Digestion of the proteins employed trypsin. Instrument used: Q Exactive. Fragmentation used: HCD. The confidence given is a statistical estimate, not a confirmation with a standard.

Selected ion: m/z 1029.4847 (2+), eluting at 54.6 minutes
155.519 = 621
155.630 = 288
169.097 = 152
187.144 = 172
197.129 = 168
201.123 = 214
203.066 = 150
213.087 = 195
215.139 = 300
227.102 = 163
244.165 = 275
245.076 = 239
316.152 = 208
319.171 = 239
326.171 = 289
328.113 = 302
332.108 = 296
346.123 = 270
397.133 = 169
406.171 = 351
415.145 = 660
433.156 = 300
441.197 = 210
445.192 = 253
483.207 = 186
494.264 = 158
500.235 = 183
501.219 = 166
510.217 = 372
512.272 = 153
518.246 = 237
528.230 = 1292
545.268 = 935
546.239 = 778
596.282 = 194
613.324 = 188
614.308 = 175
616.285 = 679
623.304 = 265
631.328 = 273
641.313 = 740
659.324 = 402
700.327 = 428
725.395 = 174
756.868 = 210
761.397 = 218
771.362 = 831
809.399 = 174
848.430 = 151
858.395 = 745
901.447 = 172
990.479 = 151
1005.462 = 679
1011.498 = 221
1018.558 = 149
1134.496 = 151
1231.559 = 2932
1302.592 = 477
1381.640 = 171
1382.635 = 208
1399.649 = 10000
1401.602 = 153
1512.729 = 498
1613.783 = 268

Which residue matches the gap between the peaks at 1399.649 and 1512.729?
Gap 113.080: leucine or isoleucine (L/I), residue mass 113.084.

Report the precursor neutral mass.
2056.955 Da, the result of (m/z minus 1.00728) times 2.

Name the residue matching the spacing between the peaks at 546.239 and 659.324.
Difference 113.085, in line with leucine or isoleucine (L/I) (residue mass 113.084).

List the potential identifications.
LSDETLPAPEFSPEPESGR - confident

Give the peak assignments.
| m/z | ion |
|---|---|
| 1399.649 | y13 |
| 1231.559 | y11 |
| 528.230 | b5-H2O |
| 545.268 | y5 |
| 771.362 | y7 |
| 546.239 | b5 |
| 858.395 | y8 |
| 641.313 | b6-H2O |
| 616.285 | y11++ |
| 1005.462 | y9 |
| 1512.729 | y14 |
| 1302.592 | y12 |
| 700.327 | y13++ |
| 659.324 | b6 |
| 328.113 | internal-DET-H2O |
| 433.156 | internal-SDET |
| 215.139 | internal-TL |
| 332.108 | internal-SDE |
| 631.328 | a6 |
| 346.123 | internal-DET |
| 1613.783 | y15 |
| 445.192 | b4 |
| 245.076 | internal-DE |
| 319.171 | y3 |
| 518.246 | a5 |
| 201.123 | b2 |
| 756.868 | y14++ |
| 316.152 | b3 |
| 1382.635 | y13-H2O isotope |
| 809.399 | b8-H2O |
| 187.144 | internal-TL-CO |
| 1381.640 | y13-H2O |
| 197.129 | internal-TL-H2O |
| 227.102 | internal-PE |
| 169.097 | internal-PA |
| 1134.496 | y10 |
| 203.066 | internal-SD |

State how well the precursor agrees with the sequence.
The calculated m/z equals 1029.4867; accordingly, the error equals -2.0 ppm.

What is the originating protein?
Alpha-1B-glycoprotein (A1BG, P04217), residues 301 to 319.

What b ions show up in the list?
b2, b3, b4, b5 and b6.